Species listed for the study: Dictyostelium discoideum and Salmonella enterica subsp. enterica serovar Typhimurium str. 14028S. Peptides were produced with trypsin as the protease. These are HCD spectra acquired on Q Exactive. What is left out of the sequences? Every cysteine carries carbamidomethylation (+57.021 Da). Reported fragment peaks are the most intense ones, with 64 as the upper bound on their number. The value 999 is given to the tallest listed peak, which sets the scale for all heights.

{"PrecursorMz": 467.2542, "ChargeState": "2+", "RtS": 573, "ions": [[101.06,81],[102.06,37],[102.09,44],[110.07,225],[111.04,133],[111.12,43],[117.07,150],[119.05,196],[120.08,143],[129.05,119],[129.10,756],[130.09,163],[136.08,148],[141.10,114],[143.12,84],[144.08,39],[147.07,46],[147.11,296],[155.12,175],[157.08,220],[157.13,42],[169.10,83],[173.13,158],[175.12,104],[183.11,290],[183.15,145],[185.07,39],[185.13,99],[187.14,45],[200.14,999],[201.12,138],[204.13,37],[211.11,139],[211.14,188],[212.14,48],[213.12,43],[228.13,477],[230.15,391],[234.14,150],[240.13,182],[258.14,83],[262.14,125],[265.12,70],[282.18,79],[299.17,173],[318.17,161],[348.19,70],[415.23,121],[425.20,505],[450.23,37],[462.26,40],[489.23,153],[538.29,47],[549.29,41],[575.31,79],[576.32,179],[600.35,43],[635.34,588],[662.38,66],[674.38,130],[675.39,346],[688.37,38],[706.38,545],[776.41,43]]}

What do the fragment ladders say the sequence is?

Taking the precursor at m/z 467.2542 with its charge of 2+, we get a neutral mass of 932.494 Da.

y fragments, read from the C-terminus, starting with one water and one proton (19.018):
y1 147.11: +128.09 = K
y2 262.14: +115.03 = D
y3 425.20: +163.06 = Y
y4 538.29: +113.09 = L/I
y5 635.34: +97.05 = P
y6 706.38: +71.04 = A
Last y -> MH+ (whole peptide): 227.12 = perhaps A + R, or L/I + N, or Q + V (order unknown)

Reading from the N-terminal end, the b series starts at a proton (1.007):
b2 228.13: +227.12 = perhaps A + R, or L/I + N, or Q + V (order unknown)
b3 299.17: +71.04 = A

Partial sequence: {227.12}APLYDK. Leu and Ile weigh the same, so both are written L.

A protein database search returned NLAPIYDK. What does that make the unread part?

The gap of 227.12 is NL, calculated 227.127.
The whole peptide comes to 932.497 Da, against 932.494 measured.

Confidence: confident, 99%
Fragment ions: a2 200.14; y1-18 129.10; y5 635.34; y6 706.38; y3 425.20; b2 228.13; y1 147.11; int PI 211.14; b3 299.17; y1-17 130.09; y5(2+) 318.17; int PIYD 489.23; immonium Y 136.08; int PI-28 183.15; b2-17 211.11; y2 262.14; int AP-28 141.10; int LA 185.13; int AP 169.10; int LAP 282.18; y4 538.29; int LA-28 157.13; y6-18 688.37